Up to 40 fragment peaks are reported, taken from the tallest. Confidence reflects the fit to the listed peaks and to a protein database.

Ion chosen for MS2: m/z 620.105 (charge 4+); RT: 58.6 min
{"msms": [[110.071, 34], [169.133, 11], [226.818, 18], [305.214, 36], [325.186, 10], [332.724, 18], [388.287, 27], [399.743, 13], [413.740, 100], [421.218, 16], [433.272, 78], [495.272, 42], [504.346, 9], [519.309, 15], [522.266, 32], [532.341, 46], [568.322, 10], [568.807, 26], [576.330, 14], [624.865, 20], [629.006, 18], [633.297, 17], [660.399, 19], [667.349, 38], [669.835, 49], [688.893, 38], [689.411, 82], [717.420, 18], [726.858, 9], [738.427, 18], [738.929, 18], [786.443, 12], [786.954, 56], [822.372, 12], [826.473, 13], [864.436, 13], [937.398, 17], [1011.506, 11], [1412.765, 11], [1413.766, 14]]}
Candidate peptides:
1) (+304.21)-QVQGSTPVQLNLEN(+0.98)GK(+304.21)R, likely
2) (+304.21)-QVQGSTPVQLN(+0.98)LENGK(+304.21)R, unlikely
Assigned peaks (best match): b1+ = 433.272, y11++ = 786.954, b2+ = 532.341, y9++ = 688.893, tag ion = 305.214, y8++ = 624.865, b3+ = 660.399, b4+ = 717.420, y10++ isotope = 738.929, y3++ = 332.724, y10++ = 738.427, parent+++ = 826.473, b5-H2O+ = 786.443, y7++ = 568.322, internal PVQ = 325.186, a2+ = 504.346

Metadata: For digestion, trypsin was used. MS instrument: Orbitrap Fusion Lumos.